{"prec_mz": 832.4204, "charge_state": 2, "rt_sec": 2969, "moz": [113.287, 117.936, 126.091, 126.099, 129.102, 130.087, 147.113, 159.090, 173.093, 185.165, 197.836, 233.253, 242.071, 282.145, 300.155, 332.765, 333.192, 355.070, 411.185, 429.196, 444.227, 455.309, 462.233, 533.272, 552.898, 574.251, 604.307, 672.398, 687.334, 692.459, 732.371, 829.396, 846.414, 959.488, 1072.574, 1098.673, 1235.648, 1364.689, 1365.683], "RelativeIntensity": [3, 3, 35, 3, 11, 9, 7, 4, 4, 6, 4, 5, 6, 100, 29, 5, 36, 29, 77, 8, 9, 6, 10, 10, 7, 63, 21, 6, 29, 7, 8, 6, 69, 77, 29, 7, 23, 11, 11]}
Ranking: {"(+42.01)-EKEYLLNQAAEWK": "95%"}
Molecular formula: C76H114N18O24 | Theoretical neutral mass: 1662.8253 Da | Mass error: +0.5 ppm | Precursor neutral mass: 1662.826 Da
Peak assignments:
y1	147.113
y2	333.192
y3	462.233
y4	533.272
y5	604.307
y6	732.371
y7	846.414
y8	959.488
y9	1072.574
y10	1235.648
y11	1364.689
b2	300.155
b3	429.196
y1-H2O	129.102
y1-NH3	130.087
y3-H2O	444.227
y7-NH3	829.396
b2-H2O	282.145
b3-H2O	411.185
b4-H2O	574.251
b5-H2O	687.334
Imm-W	159.090
y11 13C	1365.683

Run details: The sample under study is from Homo sapiens. Proteins were proteolysed with trypsin. The fragmentation method was HCD.